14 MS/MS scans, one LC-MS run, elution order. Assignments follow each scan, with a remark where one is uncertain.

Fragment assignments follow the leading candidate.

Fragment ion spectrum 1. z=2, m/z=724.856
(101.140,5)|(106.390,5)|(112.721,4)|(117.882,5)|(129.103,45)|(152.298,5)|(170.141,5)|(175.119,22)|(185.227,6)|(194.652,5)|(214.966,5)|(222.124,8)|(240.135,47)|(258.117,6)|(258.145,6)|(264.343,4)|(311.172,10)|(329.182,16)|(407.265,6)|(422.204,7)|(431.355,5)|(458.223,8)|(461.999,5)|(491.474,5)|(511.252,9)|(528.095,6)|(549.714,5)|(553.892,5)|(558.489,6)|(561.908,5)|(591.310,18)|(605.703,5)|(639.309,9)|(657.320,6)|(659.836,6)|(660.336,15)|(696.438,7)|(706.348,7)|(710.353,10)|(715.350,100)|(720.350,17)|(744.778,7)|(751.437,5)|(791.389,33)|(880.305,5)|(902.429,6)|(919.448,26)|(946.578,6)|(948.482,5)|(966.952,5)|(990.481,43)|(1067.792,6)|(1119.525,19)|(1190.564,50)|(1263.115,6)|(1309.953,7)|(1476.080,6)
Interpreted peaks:
175.119,y1
240.135,b2-18
258.145,b2
311.172,b3-18
329.182,b3
458.223,b4
511.252,b5-18
591.310,y5
639.309,b6-18
657.320,b6
659.836,y12(2+)
660.336,y12(2+)+i
710.353,b7-18
715.350,p-18(2+)
720.350,y6
791.389,y7
902.429,y8-17
919.448,y8
990.481,y9
1119.525,y10
1190.564,y11
Ranking:
1. EKAEAQAETSIDR with an M+1 precursor | high, 99%

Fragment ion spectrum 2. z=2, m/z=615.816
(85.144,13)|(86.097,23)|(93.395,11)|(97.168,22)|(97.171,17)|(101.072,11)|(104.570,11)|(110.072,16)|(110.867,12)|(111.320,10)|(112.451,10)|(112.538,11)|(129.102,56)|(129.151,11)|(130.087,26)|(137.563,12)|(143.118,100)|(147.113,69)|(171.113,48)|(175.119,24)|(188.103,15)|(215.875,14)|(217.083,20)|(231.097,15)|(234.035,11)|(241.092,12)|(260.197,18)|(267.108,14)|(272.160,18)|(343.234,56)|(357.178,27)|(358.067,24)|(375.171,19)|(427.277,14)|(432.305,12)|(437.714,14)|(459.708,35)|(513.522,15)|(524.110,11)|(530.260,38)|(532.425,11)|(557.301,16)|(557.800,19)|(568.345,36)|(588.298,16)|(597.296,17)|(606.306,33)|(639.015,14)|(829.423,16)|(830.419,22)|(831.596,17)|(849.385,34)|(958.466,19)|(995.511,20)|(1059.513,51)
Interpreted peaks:
101.072,immonium Q
129.102,y1-18
130.087,y1-17
143.118,a2
147.113,y1
171.113,b2
231.097,int TE
272.160,b3
343.234,y3
530.260,y9(2+)
568.345,y5
606.306,p-18(2+)
829.423,y7
830.419,y7+i
958.466,y8
995.511,y9-64
1059.513,y9
Ranking:
1. AVTEM[Oxidation]NPQPVK with an M+1 precursor | high, 99%

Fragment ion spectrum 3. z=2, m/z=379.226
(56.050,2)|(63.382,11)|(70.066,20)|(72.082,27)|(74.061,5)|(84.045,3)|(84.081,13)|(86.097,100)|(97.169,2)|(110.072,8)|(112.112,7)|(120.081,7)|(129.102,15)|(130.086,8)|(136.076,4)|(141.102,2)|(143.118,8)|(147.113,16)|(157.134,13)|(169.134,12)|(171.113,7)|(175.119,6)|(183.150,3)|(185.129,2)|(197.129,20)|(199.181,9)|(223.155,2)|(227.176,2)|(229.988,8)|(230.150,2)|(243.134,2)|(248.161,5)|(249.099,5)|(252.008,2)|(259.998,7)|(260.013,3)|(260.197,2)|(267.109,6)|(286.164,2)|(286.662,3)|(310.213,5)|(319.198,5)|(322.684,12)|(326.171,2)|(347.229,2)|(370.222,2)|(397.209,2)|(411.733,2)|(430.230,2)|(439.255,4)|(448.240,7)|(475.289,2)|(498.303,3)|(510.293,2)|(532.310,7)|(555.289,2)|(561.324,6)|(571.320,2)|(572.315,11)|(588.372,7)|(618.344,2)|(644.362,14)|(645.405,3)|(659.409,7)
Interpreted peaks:
74.061,immonium T
84.045,immonium E-18
84.081,immonium K-17
86.097,immonium L/I
112.112,a1
129.102,y1-18
130.086,y1-17
143.118,int GL-28
147.113,y1
169.134,a2
171.113,int GL
197.129,b2
230.150,y2-18
243.134,int LE
248.161,y2
310.213,b3
319.198,y3
370.222,p-18(2+)
430.230,y4-18
439.255,b4
448.240,y4
510.293,b5
561.324,y5
618.344,y6
Ranking:
1. [Delta:H(2)C(2)]-LGLEATK | medium, 75%
2. anything else | very low, 25%

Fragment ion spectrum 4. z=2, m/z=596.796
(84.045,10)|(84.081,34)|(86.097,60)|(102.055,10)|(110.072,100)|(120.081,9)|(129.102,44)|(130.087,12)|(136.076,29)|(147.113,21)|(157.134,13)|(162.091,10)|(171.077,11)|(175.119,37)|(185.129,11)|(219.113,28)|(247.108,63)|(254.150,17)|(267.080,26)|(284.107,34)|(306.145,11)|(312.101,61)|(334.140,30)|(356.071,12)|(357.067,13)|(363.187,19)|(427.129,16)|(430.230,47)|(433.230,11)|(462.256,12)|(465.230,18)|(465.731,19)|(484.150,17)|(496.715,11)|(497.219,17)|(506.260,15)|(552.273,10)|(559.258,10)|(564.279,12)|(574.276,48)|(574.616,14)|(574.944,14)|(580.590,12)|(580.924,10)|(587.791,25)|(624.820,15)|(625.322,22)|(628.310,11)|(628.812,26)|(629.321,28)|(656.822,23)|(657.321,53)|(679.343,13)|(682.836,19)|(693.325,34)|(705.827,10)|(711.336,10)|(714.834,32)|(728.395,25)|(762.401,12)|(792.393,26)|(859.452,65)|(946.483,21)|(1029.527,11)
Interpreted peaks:
84.045,immonium E-18
84.081,immonium K-17
102.055,immonium E
129.102,y1-18
130.087,y1-17
136.076,immonium Y
147.113,y1
162.091,a1
219.113,a2
247.108,b2
306.145,a3
334.140,b3
363.187,y3
430.230,y8(2+)
462.256,y4
465.230,y9-17(2+)
465.731,y9-17(2+)+i
587.791,p-18(2+)
762.401,y7
859.452,y8
946.483,y9
Ranking:
1. [Delta:H(2)C(2)]-YGSPSNVVSEK | medium, 65%
2. anything else | very low, 35%

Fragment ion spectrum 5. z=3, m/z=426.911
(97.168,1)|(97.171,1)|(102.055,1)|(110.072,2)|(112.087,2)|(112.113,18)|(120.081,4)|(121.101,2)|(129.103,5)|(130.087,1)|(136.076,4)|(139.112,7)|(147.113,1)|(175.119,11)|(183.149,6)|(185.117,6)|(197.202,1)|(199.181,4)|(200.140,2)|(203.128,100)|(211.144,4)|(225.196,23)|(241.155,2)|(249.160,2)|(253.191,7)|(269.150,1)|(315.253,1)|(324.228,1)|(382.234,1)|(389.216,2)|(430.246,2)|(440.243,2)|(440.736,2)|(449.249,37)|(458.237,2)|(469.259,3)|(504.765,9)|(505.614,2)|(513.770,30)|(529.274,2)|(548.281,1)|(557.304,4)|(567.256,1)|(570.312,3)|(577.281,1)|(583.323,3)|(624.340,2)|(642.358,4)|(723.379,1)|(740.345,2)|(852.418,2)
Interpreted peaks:
102.055,immonium E
112.087,immonium R-17
112.113,a1
175.119,y1
225.196,a2
253.191,b2
382.234,b3
440.243,y8-18(2+)
440.736,y8-17(2+)
449.249,y8(2+)
504.765,y9-18(2+)
513.770,y9(2+)
557.304,y5
570.312,y10(2+)
Ranking:
1. [Delta:H(2)C(2)]-LLEPSRPVADR | fairly high, 85%
2. anything else | very low, 15%

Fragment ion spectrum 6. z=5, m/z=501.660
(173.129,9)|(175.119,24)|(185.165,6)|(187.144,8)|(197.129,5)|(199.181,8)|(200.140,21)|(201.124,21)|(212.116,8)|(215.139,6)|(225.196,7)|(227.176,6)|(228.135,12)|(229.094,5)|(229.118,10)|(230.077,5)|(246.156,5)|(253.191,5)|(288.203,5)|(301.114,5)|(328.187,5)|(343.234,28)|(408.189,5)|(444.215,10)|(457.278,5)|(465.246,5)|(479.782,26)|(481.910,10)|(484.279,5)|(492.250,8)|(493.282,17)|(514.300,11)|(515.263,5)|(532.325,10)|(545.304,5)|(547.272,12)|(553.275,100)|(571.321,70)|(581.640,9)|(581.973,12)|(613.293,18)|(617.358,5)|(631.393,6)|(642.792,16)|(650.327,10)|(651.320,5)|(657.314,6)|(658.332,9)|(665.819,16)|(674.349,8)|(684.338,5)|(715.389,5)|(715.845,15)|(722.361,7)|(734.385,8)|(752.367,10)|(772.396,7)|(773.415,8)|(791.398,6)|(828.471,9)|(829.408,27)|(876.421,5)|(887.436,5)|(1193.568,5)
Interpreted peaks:
197.129,int PV
200.140,a2
201.124,int DI-28
228.135,b2
229.094,int GGN
229.118,int DI
328.187,int LVD
343.234,y3
444.215,b11(3+)
457.278,y4
465.246,int HLVD
481.910,b12(3+)
514.300,y5
553.275,b14(3+)
571.321,y6
665.819,b11(2+)
722.361,b12(2+)
734.385,y7
829.408,b14(2+)
1193.568,b10
Ranking:
1. NIKW[Oxidation]SHENPAHLVDIYGGNPVK | very low, 30%
2. anything else | medium, 70%

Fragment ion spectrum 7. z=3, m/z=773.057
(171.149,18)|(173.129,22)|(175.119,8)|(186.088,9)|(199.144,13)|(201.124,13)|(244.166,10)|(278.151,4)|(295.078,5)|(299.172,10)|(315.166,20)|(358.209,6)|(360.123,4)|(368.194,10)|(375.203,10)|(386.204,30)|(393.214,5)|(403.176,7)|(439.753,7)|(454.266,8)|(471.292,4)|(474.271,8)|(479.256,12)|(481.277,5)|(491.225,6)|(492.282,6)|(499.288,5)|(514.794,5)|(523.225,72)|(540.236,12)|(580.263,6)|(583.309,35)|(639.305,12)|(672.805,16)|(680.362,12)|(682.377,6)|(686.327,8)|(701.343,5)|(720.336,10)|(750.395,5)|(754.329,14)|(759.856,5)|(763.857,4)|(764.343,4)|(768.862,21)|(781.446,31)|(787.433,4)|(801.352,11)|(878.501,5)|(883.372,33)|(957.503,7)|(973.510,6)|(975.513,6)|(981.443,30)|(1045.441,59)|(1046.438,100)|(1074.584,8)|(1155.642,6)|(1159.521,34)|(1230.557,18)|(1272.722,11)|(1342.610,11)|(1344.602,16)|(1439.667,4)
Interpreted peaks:
171.149,a2
175.119,y1
199.144,b2
360.123,int PM[Oxidation]D
393.214,int PPPT
439.753,b8(2+)
454.266,int VPKE
491.225,y8-64(2+)
492.282,int PPPTV
523.225,y8(2+)
583.309,int PKEEV
680.362,int PKEEVP
682.377,b6
686.327,y5
720.336,y12(2+)
750.395,b14-17(2+)
759.856,y13-18(2+)
768.862,y13(2+)
781.446,b7
801.352,y6
878.501,b8
981.443,y8-64
1045.441,y8
1155.642,b11-18
1272.722,b12
1342.610,y11
1439.667,y12
Ranking:
1. VVPKEEVPPPTVPM[Oxidation]DYSW[Trp->Kynurenin]AR | very low, 35%
2. anything else | medium, 65%

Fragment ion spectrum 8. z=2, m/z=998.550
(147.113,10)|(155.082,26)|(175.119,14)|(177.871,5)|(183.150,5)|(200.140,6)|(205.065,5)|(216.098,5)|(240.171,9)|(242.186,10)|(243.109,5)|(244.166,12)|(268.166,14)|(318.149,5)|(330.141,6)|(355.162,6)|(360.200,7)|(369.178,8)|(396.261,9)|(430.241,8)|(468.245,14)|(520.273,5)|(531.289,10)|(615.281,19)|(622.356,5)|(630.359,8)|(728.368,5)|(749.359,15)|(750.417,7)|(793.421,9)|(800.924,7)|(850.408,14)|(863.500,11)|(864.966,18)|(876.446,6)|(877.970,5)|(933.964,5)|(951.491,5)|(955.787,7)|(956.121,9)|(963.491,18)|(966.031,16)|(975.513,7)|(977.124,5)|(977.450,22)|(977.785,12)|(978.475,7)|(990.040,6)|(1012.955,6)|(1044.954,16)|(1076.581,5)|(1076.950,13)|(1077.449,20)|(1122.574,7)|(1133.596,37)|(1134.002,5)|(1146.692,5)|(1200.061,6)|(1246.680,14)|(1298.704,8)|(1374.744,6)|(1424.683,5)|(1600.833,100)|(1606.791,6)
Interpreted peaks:
155.082,b2
175.119,y1
240.171,a3
242.186,int IK
268.166,b3
355.162,int PEQ
360.200,y3
396.261,b4
468.245,int PEQI
622.356,b6
749.359,y6
750.417,b7
800.924,y14(2+)
850.408,y7
863.500,b8
864.966,y15(2+)
963.491,y8
990.040,p-17(2+)
1076.581,y9
1133.596,y10
1146.692,b11
1246.680,y11
1374.744,y12
1600.833,y14
Ranking:
1. [Delta:H(2)C(2)]-AGIKPEQIGIITPYEGQR | fairly high, 85%
2. anything else | very low, 15%

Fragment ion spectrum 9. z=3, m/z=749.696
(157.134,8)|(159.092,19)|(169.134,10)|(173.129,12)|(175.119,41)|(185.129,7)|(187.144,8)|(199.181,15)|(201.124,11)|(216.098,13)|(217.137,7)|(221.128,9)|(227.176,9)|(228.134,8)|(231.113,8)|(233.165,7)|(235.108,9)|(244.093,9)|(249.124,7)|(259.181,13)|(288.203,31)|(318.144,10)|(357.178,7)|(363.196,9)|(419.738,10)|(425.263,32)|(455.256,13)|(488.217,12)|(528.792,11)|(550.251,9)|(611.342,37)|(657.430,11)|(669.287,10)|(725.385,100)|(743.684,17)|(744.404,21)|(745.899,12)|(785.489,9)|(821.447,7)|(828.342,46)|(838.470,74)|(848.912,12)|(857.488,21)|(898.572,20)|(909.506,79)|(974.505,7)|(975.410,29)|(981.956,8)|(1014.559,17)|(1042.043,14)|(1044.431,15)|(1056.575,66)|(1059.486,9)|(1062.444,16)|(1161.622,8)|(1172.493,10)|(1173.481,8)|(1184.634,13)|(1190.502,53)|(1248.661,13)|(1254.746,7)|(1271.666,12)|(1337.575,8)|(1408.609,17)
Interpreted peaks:
157.134,int AI-28
159.092,immonium W
175.119,y1
185.129,int AI
216.098,int SQ
228.134,int IN
235.108,int FS
288.203,y2
363.196,y5(2+)
419.738,y6(2+)
425.263,y3
455.256,y7(2+)
528.792,y8(2+)
550.251,b4
611.342,y4
669.287,b10(2+)
725.385,y5
743.684,p-17(3+)
821.447,y6-17
828.342,b6
838.470,y6
848.912,y13(2+)
909.506,y7
975.410,b7
1044.431,b8-18
1056.575,y8
1059.486,y16(2+)
1062.444,b8
1172.493,b9-18
1173.481,b9-17
1184.634,y9
1190.502,b9
1271.666,y10
1337.575,b10
1408.609,b11
Ranking:
1. KYEEYDFSQFAINWHLR with an M+1 precursor | high, 99%

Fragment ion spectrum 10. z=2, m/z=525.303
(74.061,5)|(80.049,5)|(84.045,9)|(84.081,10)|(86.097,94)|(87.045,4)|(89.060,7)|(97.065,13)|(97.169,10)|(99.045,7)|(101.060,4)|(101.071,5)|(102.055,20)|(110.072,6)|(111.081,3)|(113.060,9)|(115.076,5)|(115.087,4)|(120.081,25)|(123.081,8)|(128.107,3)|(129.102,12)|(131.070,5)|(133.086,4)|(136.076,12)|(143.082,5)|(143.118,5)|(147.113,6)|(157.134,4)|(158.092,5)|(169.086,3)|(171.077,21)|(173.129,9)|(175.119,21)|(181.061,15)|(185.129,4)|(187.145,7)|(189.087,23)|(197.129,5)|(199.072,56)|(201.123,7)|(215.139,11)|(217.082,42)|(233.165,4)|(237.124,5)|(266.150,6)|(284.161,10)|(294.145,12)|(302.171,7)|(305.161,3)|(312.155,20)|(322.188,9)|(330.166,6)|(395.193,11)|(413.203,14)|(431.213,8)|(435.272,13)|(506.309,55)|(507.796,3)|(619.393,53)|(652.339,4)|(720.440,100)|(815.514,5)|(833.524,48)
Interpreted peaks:
74.061,immonium T
86.097,immonium L/I
102.055,a1
120.081,immonium F
157.134,int LA-28
158.092,y1-17
173.129,int SL-28
175.119,y1
185.129,int LA
187.145,int LT-28
189.087,a2
197.129,int LT-18
199.072,b2-18
201.123,int SL
215.139,int LT
217.082,b2
302.171,a3
305.161,y2-17
312.155,b3-18
322.188,y2
330.166,b3
413.203,b4-18
431.213,b4
435.272,y3
506.309,y4
619.393,y5
720.440,y6
815.514,y7-18
833.524,y7
Ranking:
1. [Acetyl]-SSLTLALFR | fairly high, 85%
2. anything else | very low, 15%

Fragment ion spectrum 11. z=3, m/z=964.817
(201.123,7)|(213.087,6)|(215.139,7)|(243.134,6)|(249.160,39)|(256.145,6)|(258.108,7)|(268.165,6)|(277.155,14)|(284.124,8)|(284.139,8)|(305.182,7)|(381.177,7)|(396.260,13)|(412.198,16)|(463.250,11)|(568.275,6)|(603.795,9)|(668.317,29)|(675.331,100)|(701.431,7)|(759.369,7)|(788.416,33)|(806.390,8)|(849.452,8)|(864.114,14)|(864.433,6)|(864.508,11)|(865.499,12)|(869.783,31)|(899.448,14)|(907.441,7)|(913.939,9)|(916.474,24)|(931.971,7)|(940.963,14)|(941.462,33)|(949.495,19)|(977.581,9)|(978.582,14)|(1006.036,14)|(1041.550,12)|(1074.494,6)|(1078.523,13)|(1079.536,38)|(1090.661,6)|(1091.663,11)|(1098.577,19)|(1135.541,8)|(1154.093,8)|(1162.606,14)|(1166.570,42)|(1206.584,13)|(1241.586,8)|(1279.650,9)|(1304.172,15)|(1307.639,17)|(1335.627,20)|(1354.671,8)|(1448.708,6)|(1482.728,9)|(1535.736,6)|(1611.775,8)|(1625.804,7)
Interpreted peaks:
201.123,y2-17
213.087,int PD
215.139,int EL-28
243.134,int EL
249.160,a2
258.108,int GAE
268.165,int IPG
277.155,b2
305.182,y3
396.260,int PGLK
463.250,y5
675.331,y7
788.416,y8
806.390,b14(2+)
899.448,y9-17
916.474,y9
1079.536,y10
1166.570,y11
1241.586,b10
1279.650,y12
1307.639,y24(2+)
1354.671,b11
1482.728,b13
1611.775,b14
Ranking:
1. YIPGLKPEC[Nethylmaleimide]DIGAELSYQLPDSASAK with an M+2 precursor | fairly high, 90%

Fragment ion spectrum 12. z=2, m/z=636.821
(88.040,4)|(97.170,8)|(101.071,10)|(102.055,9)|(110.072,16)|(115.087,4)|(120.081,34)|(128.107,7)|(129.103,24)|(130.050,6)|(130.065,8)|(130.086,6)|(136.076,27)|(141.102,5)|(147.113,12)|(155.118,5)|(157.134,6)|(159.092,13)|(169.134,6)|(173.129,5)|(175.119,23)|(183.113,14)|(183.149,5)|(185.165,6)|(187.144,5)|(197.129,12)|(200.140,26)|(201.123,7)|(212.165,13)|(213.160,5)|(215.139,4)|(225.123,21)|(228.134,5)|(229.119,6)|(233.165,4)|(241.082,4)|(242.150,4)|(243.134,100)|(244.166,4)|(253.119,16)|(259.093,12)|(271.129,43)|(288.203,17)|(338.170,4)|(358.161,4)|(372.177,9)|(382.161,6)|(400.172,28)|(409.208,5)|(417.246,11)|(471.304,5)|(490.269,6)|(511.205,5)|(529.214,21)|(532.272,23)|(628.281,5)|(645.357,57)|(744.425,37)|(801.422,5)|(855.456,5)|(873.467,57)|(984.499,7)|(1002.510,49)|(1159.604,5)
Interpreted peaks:
88.040,immonium D
102.055,immonium E
130.050,a1
175.119,y1
185.165,int VL-28
201.123,int EV-28
213.160,int VL
229.119,int EV
241.082,int EE-18
243.134,a2
253.119,b2-18
259.093,int EE
271.129,b2
288.203,y2
358.161,int EEV
372.177,a3
382.161,b3-18
400.172,b3
417.246,y3
511.205,b4-18
529.214,b4
532.272,y4
628.281,b5
645.357,y5
744.425,y6
855.456,y7-18
873.467,y7
984.499,y8-18
1002.510,y8
Ranking:
1. [Acetyl]-DLEEVLDEIR | low, 50%
2. anything else | low, 50%

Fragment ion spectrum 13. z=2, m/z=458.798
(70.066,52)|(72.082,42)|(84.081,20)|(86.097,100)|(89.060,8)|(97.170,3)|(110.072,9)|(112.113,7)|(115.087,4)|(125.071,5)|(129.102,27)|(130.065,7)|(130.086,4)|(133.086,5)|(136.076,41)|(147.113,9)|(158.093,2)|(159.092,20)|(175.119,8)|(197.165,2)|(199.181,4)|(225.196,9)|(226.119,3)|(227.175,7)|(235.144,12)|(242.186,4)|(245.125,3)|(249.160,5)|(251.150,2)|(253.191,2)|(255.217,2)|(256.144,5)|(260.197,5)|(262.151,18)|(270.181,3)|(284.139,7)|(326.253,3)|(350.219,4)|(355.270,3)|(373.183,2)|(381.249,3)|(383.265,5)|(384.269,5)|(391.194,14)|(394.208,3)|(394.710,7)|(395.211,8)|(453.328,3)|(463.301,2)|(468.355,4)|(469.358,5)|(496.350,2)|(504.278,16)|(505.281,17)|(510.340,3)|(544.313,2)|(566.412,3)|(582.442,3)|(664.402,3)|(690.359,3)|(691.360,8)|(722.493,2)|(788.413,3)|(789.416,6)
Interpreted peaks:
84.081,immonium K-17
86.097,immonium L/I
112.113,a1
129.102,y1-18
130.086,y1-17
136.076,immonium Y
147.113,y1
225.196,a2
242.186,y2-18
253.191,b2
260.197,y2
355.270,y3-18
381.249,b3
544.313,b4
664.402,y5
Ranking:
1. [Delta:H(2)C(2)]-LLQYLIK | medium, 70%
2. anything else | very low, 30%

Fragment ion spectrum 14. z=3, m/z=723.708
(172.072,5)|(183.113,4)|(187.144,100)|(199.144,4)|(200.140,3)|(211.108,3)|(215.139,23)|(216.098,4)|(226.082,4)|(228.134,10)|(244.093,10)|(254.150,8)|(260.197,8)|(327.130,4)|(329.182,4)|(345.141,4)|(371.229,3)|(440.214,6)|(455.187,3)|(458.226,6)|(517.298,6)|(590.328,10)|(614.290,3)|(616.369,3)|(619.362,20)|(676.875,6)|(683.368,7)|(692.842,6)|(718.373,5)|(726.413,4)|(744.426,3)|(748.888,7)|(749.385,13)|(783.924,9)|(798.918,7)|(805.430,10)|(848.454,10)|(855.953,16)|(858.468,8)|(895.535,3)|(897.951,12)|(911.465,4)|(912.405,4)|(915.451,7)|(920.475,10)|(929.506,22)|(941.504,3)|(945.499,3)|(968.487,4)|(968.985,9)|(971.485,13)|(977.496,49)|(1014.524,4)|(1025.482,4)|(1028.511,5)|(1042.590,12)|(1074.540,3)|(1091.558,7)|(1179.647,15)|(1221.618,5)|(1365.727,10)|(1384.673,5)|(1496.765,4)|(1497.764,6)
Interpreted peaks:
187.144,a2
200.140,int LN-28
215.139,b2
216.098,int NE-28
226.082,int NE-18
228.134,int LN
244.093,int NE
260.197,y2
327.130,int NET-18
329.182,b3
345.141,int NET
371.229,y3-18
440.214,b4-18
455.187,int MWH
458.226,b4
517.298,y4
590.328,y10(2+)
616.369,y5
683.368,y11(2+)
726.413,y6-18
744.426,y6
748.888,y12(2+)
749.385,y12(2+)+i
805.430,y13(2+)
855.953,y14(2+)
858.468,y7
911.465,y15-18(2+)
920.475,y15(2+)
929.506,y8
968.487,y16-18(2+)
968.985,y16-17(2+)
977.496,y16(2+)
1042.590,y9
1179.647,y10
1221.618,b10-18
1365.727,y11
1496.765,y12
1497.764,y12+i
Ranking:
1. TLNETLMWHIANQVQELK with an M+1 precursor | fairly high, 90%

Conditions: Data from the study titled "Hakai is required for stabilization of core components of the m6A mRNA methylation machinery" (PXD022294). Sample origin: Drosophila melanogaster. Digested with trypsin. Instrument = Q Exactive Plus; fragmentation = HCD.